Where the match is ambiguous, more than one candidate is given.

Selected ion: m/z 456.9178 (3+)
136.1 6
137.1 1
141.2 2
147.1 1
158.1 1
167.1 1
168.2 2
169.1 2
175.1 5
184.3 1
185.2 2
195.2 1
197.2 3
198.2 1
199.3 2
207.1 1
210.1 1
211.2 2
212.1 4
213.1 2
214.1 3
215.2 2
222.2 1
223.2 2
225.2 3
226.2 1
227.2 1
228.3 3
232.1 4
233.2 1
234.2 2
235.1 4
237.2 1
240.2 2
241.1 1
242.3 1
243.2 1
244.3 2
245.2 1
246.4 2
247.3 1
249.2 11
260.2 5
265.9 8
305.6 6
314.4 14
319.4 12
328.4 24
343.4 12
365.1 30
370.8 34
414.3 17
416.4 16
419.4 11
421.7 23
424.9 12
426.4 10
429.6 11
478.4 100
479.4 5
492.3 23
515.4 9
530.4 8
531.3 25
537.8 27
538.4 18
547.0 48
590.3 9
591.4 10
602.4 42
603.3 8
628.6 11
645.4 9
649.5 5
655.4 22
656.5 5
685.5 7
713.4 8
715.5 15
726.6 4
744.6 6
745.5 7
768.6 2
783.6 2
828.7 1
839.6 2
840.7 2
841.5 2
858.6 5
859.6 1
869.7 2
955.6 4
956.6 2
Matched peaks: 175.1 [y(1)]; 232.1 [y(2)]; 530.4 [y(4)]; 265.9 [y(4)^2]; 645.4 [y(5)]; 744.6 [y(6)]; 858.6 [y(7)]; 429.6 [y(7)^2]; 955.6 [y(8)]; 478.4 [y(8)^2]; 319.4 [y(8)^3]; 547.0 [y(9)^2]; 365.1 [y(9)^3]; 628.6 [y(10)^2]; 419.4 [y(10)^3]; 414.3 [b(3)]; 839.6 [b(7)]; 214.1 [y(2)-H2O]; 314.4 [y(5)-H2O^2]; 537.8 [y(9)-H2O^2]; 249.2 [a(2) or y(6)^3]; 136.1 [Imm-Y]; 859.6 [y(7) iso1]; 956.6 [y(8) iso1]
Call: IYHPNVDK[+57.0215]LGR
Reliability: 70%
Runners-up: anything else (prob. 30%)

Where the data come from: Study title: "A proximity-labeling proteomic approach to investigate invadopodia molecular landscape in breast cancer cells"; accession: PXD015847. Derived from Homo sapiens. The sample: strain: MDA-MB-231; material: cells; extract: avidin pulldown of biotinylated proteins. The protease used was trypsin. The measurements were made on LTQ Orbitrap Velos. The fragment scans are low resolution (about ±0.5 m/z).